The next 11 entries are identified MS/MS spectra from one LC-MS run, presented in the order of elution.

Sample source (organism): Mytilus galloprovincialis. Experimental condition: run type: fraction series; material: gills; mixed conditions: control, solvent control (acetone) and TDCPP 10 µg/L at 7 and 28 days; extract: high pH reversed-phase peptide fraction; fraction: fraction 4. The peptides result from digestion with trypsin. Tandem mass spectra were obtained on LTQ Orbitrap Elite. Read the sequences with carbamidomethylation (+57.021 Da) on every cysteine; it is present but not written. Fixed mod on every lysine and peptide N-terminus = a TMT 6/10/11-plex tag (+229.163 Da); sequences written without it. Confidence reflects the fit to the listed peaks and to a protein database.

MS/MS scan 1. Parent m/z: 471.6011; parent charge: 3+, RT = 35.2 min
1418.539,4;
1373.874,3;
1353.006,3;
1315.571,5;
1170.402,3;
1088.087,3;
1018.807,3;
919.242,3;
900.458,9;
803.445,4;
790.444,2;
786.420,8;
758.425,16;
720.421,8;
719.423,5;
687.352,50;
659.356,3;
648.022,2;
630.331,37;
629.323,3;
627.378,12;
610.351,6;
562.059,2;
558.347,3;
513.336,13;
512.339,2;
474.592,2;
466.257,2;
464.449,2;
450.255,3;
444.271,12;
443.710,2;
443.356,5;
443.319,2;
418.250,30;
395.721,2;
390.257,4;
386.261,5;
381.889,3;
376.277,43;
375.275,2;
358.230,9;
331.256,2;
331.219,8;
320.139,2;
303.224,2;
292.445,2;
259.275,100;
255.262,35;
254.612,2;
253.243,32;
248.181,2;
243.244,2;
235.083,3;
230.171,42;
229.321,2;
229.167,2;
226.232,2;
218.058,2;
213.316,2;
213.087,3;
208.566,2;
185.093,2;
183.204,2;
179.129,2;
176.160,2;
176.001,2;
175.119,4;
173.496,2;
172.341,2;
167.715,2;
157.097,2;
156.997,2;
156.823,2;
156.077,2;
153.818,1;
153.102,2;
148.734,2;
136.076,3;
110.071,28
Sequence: TSPDGVNHK
How sure: 99%
Precursor error: -0.7 ppm; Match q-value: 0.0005
Peak identities: 110.071 [imm(H)] | 230.171 [tag ion] | 303.224 [a1] | 331.219 [b1] | 376.277 [y1] | 390.257 [a2] | 418.250 [b2] | 513.336 [y2] | 610.351 [y3-17] | 627.378 [y3] | 630.331 [b4] | 659.356 [a5] | 687.352 [b5] | 758.425 [a6] | 786.420 [b6] | 900.458 [b7]

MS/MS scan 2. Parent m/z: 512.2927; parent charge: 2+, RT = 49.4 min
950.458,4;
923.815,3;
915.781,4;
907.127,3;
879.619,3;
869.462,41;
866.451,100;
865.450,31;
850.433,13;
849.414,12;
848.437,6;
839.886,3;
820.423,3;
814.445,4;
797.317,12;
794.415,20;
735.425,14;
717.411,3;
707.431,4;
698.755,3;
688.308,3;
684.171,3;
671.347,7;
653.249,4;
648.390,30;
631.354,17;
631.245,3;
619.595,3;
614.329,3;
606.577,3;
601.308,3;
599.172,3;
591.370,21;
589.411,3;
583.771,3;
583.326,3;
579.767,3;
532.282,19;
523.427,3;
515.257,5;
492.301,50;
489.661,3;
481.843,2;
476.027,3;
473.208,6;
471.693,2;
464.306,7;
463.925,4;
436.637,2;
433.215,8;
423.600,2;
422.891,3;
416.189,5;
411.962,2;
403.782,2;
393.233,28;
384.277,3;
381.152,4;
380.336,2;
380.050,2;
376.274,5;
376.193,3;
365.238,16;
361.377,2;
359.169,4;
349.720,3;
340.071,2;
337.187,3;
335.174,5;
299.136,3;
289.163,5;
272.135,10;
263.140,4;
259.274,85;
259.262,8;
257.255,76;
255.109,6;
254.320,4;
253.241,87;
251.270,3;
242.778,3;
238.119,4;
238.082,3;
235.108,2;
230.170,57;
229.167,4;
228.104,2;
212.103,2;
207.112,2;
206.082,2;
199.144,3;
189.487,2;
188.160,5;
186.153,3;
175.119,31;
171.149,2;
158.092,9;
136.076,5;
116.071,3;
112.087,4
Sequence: YVVGSNR
How sure: 99%
Precursor error: -0.3 ppm; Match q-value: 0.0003
Peak identities: 112.087 [imm(R-17)] | 136.076 [imm(Y)] | 158.092 [y1-17] | 175.119 [y1] | 230.170 [tag ion] | 272.135 [y2-17] | 289.163 [y2] | 359.169 [y3-17] | 365.238 [a1] | 376.193 [y3] | 393.233 [b1] | 416.189 [y4-17] | 433.215 [y4] | 464.306 [a2] | 492.301 [b2] | 515.257 [y5-17] | 532.282 [y5] | 591.370 [b3] | 614.329 [y6-17] | 631.354 [y6] | 648.390 [b4] | 707.431 [a5] | 717.411 [b5-18] | 735.425 [b5]

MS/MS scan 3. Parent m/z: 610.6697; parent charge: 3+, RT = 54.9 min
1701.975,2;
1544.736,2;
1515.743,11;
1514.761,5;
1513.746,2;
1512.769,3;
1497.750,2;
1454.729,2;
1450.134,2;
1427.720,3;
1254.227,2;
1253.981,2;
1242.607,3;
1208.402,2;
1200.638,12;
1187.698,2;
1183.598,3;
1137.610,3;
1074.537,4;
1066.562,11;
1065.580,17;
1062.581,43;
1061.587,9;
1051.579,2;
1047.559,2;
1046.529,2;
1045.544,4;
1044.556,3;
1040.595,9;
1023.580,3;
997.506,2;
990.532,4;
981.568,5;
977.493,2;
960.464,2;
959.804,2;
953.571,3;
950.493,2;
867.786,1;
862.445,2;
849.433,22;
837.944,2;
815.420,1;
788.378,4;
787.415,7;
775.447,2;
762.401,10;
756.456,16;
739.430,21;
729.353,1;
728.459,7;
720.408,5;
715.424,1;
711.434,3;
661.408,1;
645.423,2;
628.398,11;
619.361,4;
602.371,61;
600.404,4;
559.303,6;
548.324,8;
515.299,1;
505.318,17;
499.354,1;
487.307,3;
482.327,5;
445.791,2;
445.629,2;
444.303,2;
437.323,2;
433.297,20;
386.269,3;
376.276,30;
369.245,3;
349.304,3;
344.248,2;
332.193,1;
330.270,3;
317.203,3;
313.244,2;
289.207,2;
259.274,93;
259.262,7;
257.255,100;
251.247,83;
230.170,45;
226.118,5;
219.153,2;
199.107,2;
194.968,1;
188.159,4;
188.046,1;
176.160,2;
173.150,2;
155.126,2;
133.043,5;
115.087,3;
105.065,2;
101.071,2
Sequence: RLEQPQSCPEK
How sure: 99%
Precursor error: +0.1 ppm; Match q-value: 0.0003; Source protein: Tyrosine-protein kinase (MGAL_10B061518, A0A8B6GTZ4); Protein positions: 594-604
Peak identities: 101.071 [imm(Q)] | 133.043 [imm(C(cam))] | 230.170 [tag ion] | 376.276 [y1] | 386.269 [b1] | 482.327 [b2-17] | 487.307 [y2-18] | 499.354 [b2] | 505.318 [y2] | 600.404 [a3] | 602.371 [y3] | 628.398 [b3] | 728.459 [a4] | 739.430 [b4-17] | 756.456 [b4] | 762.401 [y4] | 849.433 [y5] | 953.571 [a6] | 960.464 [y6-17] | 977.493 [y6] | 981.568 [b6] | 1051.579 [b7-17] | 1074.537 [y7] | 1454.729 [b10]

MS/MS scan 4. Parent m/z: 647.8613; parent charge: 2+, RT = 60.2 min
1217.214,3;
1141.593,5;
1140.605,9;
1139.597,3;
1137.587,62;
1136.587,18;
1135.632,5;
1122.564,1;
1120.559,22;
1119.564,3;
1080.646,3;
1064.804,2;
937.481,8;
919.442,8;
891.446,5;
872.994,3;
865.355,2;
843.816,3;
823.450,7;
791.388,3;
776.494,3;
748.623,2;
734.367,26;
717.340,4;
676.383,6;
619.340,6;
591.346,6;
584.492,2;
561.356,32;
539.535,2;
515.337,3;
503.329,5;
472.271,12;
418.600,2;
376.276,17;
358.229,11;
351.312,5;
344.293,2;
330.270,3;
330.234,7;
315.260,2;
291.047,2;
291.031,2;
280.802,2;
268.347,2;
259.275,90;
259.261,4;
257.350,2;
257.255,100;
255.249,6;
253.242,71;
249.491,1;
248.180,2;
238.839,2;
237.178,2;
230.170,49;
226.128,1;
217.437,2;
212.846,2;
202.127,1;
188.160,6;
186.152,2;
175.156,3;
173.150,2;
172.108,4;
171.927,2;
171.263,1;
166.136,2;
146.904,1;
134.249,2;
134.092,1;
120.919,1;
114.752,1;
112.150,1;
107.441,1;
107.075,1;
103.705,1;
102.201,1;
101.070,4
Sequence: QNFDGQK
How sure: 99%
Precursor error: -0.2 ppm; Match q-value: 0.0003; Source protein: Laminin, alpha 3/5 (MGAL_10B077704, A0A8B6G9Q8); Protein positions: 488-494
Peak identities: 101.070 [imm(Q)] | 230.170 [tag ion] | 330.234 [a1] | 358.229 [b1] | 376.276 [y1] | 472.271 [b2] | 561.356 [y3] | 591.346 [a3] | 619.340 [b3] | 676.383 [y4] | 717.340 [b4-17] | 734.367 [b4] | 791.388 [b5] | 823.450 [y5] | 891.446 [a6] | 919.442 [b6]

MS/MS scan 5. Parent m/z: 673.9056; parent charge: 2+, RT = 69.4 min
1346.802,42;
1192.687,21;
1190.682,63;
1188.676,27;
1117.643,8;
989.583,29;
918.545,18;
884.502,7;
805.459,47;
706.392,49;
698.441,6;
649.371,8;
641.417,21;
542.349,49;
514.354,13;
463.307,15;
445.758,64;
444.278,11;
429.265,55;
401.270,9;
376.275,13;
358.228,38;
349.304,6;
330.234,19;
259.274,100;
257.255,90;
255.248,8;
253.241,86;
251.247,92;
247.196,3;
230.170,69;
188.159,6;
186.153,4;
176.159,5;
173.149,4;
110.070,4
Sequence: QAIVGGESK
How sure: 99%
Precursor error: -0.3 ppm; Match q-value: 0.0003; Source protein: SCO-spondin (MGAL_10B040589, A0A8B6DPQ0); Protein positions: 1301-1309
Peak identities: 230.170 [tag ion] | 330.234 [a1] | 358.228 [b1] | 376.275 [y1] | 401.270 [a2] | 429.265 [b2] | 463.307 [y2] | 514.354 [a3] | 542.349 [b3] | 641.417 [b4] | 649.371 [y4] | 698.441 [b5] | 706.392 [y5] | 805.459 [y6] | 884.502 [b7] | 918.545 [y7] | 989.583 [y8] | 1346.802 [p]

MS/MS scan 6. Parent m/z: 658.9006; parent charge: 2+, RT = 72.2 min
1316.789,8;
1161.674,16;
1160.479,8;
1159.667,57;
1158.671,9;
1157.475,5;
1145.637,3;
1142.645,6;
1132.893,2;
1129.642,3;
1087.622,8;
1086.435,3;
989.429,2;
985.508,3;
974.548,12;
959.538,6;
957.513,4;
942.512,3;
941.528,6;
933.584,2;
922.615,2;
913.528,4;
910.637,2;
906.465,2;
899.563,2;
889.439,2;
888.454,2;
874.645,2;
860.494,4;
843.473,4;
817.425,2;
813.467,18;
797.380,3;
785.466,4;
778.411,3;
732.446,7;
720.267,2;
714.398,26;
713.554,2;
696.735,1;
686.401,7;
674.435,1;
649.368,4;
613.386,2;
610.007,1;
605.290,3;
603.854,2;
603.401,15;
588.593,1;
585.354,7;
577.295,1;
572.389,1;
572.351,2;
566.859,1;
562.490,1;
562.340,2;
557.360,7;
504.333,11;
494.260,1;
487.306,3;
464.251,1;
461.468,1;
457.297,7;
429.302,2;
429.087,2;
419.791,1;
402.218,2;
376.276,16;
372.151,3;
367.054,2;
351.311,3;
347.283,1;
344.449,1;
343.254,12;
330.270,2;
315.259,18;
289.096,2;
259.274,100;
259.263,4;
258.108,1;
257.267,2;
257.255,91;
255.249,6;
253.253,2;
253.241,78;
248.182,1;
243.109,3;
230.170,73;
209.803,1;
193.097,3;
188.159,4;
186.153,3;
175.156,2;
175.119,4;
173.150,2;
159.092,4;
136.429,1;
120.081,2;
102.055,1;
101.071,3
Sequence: INQEVQK
How sure: 99%
Precursor error: +0.1 ppm; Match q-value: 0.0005; Source protein: Aspartate beta-hydroxylase (MGAL_10B069018, A0A8B6BDF7); Protein positions: 611-617
Peak identities: 101.071 [imm(Q)] | 102.055 [imm(E)] | 230.170 [tag ion] | 315.259 [a1] | 343.254 [b1] | 372.151 [int. NQE] | 376.276 [y1] | 429.302 [a2] | 457.297 [b2] | 487.306 [y2-17] | 504.333 [y2] | 557.360 [a3] | 585.354 [b3] | 603.401 [y3] | 686.401 [a4] | 714.398 [b4] | 732.446 [y4] | 785.466 [a5] | 813.467 [b5] | 843.473 [y5-17] | 860.494 [y5] | 913.528 [a6] | 941.528 [b6] | 957.513 [y6-17] | 974.548 [y6] | 1316.789 [p]

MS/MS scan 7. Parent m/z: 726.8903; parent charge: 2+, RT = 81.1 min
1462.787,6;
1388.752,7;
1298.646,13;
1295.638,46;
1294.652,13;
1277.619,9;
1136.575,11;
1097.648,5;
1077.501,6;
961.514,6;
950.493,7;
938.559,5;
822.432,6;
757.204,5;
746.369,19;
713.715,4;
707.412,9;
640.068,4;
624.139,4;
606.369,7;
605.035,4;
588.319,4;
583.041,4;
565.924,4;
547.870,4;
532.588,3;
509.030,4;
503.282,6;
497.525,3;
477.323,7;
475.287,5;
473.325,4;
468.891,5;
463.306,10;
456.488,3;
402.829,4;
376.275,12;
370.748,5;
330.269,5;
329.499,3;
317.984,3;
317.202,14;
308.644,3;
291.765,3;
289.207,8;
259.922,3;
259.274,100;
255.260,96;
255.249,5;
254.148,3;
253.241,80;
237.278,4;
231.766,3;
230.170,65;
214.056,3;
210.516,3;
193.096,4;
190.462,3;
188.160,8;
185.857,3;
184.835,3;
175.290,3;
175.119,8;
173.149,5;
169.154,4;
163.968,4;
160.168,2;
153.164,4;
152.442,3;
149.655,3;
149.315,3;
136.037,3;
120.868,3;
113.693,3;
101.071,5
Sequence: SWQDTETK
How sure: 99%
Precursor error: -0.1 ppm; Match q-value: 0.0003; Source protein: SHSP domain-containing protein (MGAL_10B075222, A0A8B6DTY9); Protein positions: 26-33
Peak identities: 101.071 [imm(Q)] | 230.170 [tag ion] | 289.207 [a1] | 317.202 [b1] | 376.275 [y1] | 475.287 [a2] | 477.323 [y2] | 503.282 [b2] | 606.369 [y3] | 707.412 [y4] | 746.369 [b4] | 822.432 [y5] | 950.493 [y6] | 1077.501 [b7] | 1136.575 [y7]

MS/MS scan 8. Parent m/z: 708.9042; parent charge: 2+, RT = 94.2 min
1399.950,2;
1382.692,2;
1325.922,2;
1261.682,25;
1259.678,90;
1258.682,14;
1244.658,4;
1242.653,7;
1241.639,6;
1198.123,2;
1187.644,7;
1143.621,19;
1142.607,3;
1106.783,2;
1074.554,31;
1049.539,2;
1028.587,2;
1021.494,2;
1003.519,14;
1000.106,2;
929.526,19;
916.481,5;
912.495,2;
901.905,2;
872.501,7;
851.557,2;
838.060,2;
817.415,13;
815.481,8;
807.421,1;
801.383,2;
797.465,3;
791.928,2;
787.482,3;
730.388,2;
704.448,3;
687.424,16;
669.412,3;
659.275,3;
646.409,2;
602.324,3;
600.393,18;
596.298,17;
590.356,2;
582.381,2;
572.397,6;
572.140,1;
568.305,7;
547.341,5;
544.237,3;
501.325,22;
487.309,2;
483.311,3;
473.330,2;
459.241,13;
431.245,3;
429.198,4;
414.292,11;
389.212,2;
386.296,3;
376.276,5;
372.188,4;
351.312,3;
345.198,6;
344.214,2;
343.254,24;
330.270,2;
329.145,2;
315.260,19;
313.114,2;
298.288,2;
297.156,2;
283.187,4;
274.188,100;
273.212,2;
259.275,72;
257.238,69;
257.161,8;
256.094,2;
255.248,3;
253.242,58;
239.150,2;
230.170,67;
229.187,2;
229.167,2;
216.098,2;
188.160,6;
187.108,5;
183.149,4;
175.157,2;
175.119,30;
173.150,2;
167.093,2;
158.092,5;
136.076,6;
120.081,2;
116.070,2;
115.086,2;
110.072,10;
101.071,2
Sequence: LASVSQGGVDVR
How sure: 99%
Precursor error: +0.2 ppm; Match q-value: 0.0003; Source protein: non-specific serine/threonine protein kinase (MGAL_10B038689, A0A8B6E8L2); Protein positions: 582-593
Peak identities: 101.071 [imm(Q)] | 158.092 [y1-17] | 175.119 [y1] | 230.170 [tag ion] | 257.161 [y2-17] | 274.188 [y2] | 315.260 [a1] | 329.145 [int. GGVD] | 343.254 [b1] | 372.188 [y3-17] | 386.296 [a2] | 389.212 [y3] | 414.292 [b2] | 473.330 [a3] | 483.311 [b3-18] | 501.325 [b3] | 572.397 [a4] | 582.381 [b4-18] | 600.393 [b4] | 602.324 [y6] | 669.412 [b5-18] | 687.424 [b5] | 730.388 [y7] | 787.482 [a6] | 797.465 [b6-18] | 815.481 [b6] | 817.415 [y8] | 872.501 [b7] | 912.495 [b8-17] | 916.481 [y9] | 929.526 [b8] | 1003.519 [y10] | 1028.587 [b9] | 1074.554 [y11] | 1143.621 [b10]

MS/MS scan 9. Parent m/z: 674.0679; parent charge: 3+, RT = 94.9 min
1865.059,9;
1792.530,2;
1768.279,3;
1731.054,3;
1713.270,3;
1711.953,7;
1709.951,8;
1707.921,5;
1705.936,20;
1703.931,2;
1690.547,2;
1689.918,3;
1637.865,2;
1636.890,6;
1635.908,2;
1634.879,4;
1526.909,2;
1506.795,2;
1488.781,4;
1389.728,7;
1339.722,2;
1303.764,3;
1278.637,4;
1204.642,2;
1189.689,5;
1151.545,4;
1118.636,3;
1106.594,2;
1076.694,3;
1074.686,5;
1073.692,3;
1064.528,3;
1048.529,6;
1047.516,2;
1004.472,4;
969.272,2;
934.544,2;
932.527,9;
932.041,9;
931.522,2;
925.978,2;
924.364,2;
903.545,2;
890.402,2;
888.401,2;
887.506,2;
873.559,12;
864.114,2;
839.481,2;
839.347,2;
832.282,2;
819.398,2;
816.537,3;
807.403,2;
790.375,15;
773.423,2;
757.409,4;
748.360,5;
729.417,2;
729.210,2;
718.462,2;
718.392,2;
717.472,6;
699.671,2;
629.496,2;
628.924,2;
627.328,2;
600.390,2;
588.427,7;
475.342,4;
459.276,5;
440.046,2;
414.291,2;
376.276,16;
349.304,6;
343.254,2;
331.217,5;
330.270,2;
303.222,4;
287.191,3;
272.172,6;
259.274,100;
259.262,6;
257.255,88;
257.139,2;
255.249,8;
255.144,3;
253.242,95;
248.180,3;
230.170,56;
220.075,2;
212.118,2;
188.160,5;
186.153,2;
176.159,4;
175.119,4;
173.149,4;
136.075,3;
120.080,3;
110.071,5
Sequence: TQTDDKGVELVK
How sure: 90%
Precursor error: -0.1 ppm; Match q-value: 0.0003
Peak identities: 230.170 [tag ion] | 303.222 [a1] | 331.217 [b1] | 376.276 [y1] | 459.276 [b2] | 475.342 [y2] | 588.427 [y3] | 717.472 [y4] | 773.423 [b10^2] | 790.375 [b5] | 816.537 [y5] | 873.559 [y6]

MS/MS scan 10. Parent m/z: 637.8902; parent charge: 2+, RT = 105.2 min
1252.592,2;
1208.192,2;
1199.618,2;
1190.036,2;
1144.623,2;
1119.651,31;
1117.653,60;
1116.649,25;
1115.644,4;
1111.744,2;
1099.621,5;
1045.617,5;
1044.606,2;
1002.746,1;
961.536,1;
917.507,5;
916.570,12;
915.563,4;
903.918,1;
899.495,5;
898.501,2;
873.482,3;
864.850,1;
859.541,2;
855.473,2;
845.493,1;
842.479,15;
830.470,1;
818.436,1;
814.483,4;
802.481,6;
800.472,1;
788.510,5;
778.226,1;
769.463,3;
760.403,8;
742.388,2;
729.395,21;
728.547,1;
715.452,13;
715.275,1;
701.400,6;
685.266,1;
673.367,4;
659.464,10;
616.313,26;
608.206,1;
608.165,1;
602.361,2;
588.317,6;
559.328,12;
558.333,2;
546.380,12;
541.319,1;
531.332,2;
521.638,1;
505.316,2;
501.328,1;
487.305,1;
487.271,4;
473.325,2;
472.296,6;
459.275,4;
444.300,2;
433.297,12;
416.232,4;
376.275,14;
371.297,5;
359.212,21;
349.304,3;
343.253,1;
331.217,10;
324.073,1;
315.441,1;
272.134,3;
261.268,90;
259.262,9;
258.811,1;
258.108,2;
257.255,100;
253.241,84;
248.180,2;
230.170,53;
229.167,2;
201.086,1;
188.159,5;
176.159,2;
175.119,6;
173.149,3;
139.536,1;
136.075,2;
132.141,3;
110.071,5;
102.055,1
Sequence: EGAELLGK
How sure: 99%
Precursor error: +0.9 ppm; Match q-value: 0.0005; Source protein: Uncharacterized protein (MGAL_10B052495, A0A8B6EM75); Protein positions: 116-123
Peak identities: 102.055 [imm(E)] | 230.170 [tag ion] | 258.108 [int. GAE] | 331.217 [a1] | 359.212 [b1] | 376.275 [y1] | 416.232 [b2] | 433.297 [y2] | 459.275 [a3] | 487.271 [b3] | 546.380 [y3] | 588.317 [a4] | 616.313 [b4] | 659.464 [y4] | 701.400 [a5] | 729.395 [b5] | 788.510 [y5] | 814.483 [a6] | 842.479 [b6] | 859.541 [y6] | 899.495 [b7] | 916.570 [y7]

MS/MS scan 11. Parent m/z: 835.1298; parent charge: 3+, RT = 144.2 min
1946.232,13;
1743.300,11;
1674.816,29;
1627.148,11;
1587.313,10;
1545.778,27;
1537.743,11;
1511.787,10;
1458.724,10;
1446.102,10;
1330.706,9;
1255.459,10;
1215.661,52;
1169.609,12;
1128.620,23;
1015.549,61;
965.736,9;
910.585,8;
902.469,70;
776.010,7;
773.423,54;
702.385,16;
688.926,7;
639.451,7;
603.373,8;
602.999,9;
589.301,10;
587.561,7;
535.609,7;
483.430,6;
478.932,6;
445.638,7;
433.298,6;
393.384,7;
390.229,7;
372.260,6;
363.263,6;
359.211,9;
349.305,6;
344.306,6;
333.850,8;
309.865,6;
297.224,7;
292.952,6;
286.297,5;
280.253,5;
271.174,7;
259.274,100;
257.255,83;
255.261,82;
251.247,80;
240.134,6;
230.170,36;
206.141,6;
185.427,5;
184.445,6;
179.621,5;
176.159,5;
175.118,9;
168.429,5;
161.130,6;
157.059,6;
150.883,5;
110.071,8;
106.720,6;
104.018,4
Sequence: EKIESQDSLLEALQQTGR
How sure: 99%
Precursor error: -0.8 ppm; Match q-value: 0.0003; Source protein: Sulfhydryl light chain (MGAL_10B030682, A0A8B6HRK0); Protein positions: 33-50
Peak identities: 175.118 [y1] | 230.170 [tag ion] | 359.211 [b1] | 589.301 [y5] | 702.385 [y6] | 773.423 [y7] | 902.469 [y8] | 1015.549 [y9] | 1215.661 [y11] | 1545.778 [y14] | 1674.816 [y15]